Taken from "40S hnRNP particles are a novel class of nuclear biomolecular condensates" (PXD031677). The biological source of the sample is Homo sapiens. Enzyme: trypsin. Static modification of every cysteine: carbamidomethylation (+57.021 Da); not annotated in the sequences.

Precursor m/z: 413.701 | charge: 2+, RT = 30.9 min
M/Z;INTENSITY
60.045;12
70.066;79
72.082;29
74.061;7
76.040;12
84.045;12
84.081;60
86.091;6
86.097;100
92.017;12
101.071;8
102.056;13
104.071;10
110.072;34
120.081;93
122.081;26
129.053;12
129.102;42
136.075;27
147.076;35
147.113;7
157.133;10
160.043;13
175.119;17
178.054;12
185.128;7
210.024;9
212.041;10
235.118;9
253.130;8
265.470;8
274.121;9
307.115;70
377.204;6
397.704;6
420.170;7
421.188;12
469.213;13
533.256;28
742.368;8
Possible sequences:
1. KMCLFAG (confidence 0.50)
Precursor neutral mass: 825.387 Da
Peaks accounted for:
76.040 y1
84.081 K-NH3 immonium
86.097 L/I immonium
120.081 F immonium
147.076 y2
420.170 b3
421.188 int(CLF)
533.256 b4